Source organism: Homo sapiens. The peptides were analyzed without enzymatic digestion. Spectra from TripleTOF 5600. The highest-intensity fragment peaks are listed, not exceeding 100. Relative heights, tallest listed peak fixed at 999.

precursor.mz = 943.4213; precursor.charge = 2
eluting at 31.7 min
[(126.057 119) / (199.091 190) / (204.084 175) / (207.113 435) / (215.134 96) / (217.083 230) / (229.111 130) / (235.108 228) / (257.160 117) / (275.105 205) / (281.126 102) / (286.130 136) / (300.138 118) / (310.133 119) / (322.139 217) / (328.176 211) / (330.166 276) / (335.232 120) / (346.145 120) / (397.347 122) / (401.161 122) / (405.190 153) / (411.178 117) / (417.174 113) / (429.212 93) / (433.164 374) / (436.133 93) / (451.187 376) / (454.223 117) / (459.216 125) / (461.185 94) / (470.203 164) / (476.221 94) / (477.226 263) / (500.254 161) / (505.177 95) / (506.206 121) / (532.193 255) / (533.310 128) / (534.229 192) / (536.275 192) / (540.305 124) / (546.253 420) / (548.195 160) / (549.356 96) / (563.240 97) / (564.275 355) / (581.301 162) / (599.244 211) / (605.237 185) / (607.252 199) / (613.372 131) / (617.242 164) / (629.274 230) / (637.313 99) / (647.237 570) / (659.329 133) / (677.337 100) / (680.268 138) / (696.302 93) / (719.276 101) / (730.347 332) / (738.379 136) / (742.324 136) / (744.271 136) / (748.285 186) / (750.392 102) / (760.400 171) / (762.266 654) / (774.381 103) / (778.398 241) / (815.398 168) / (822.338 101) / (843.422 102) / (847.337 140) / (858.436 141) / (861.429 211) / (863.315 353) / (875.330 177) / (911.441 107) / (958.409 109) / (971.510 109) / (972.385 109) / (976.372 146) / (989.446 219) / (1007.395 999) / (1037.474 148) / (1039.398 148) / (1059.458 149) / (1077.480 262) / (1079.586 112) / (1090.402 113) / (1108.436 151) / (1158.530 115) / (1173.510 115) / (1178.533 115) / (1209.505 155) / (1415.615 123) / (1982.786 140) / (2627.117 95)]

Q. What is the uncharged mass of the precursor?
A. M = (m/z − 1.00728) × 2 = 1884.828 Da.

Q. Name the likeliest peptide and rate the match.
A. SFSEIITTPTETCDDIN
Assignment confidence: 99%

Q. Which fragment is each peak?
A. a2 207.11 | b2 235.11 | b3 322.14 | int. SEI 330.17 | b4-H2O 433.16 | b4 451.19 | a5 536.28 | b5-H2O 546.25 | b5 564.28 | int. PTETCD 647.24 | b6-H2O 659.33 | b6 677.34 | y6 680.27 | b7-H2O 760.40 | b7 778.40 | b8-H2O 861.43 | y9 1007.40 | y10 1108.44 | y11 1209.51

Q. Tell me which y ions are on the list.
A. y6, y9, y10 and y11.

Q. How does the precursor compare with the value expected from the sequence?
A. Taking 943.4222 as the calculated m/z, the error equals -1.0 ppm.

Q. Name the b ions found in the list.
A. b2, b3, b4, b5, b6 and b7.

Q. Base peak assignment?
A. That peak, m/z 1007.395, is y9: the last 9 residues (PTETCDDIN), charge 1+.